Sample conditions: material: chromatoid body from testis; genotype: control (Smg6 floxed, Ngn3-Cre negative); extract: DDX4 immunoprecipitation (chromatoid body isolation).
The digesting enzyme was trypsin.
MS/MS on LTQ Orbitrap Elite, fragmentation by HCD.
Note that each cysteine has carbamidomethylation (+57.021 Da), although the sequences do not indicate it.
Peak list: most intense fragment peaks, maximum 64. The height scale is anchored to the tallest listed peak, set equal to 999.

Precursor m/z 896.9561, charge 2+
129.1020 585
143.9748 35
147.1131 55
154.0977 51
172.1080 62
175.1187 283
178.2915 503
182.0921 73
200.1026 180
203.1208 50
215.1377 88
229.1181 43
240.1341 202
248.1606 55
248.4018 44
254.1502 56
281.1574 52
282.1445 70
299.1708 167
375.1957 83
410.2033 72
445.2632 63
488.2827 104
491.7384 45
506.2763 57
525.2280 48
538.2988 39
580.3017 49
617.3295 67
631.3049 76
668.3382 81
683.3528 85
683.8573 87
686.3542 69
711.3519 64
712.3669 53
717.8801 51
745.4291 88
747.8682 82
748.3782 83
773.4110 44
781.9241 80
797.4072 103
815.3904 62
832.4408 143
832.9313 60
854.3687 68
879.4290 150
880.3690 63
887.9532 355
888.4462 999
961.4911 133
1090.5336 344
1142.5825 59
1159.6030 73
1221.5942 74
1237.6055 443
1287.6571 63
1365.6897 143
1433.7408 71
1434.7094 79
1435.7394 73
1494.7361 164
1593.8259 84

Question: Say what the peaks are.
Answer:
- 175.1187: y1
- 375.1957: y3
- 488.2827: y4
- 617.3295: y5
- 745.4291: y6
- 832.4408: y7
- 961.4911: y8
- 1090.5336: y9
- 1237.6055: y10
- 1365.6897: y11
- 683.3528: y11^2+
- 1494.7361: y12
- 747.8682: y12^2+
- 1593.8259: y13
- 797.4072: y13^2+
- 832.9313: y14^2+
- 200.1026: b2
- 299.1708: b3
- 182.0921: b2-H2O
- 281.1574: b3-H2O
- 282.1445: b3-NH3
- 410.2033: b4-H2O
- 538.2988: b5-H2O
- 686.3542: b6-NH3
- 815.3904: b7-NH3
- 172.1080: a2
- 887.9532: precursor-H2O^2+
- 888.4462: precursor-NH3^2+
- 229.1181: internal VE
- 683.8573: y11^2+ isotope

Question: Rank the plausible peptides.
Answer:
#1 QAVEKFEESKELAER 99%

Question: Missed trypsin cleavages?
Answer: Yes, 2; the enzyme did not cut after K5 and K10.

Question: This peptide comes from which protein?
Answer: Endophilin-A3 (Sh3gl3, Q62421), residues 185 to 199.

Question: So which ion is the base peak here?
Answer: Assignment for m/z 888.4462: precursor-NH3^2+, i.e. the whole peptide after loss of ammonia.

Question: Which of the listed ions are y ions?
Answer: y1, y3, y4, y5, y6, y7, y8, y9, y10, y11, y12, y13 and y14.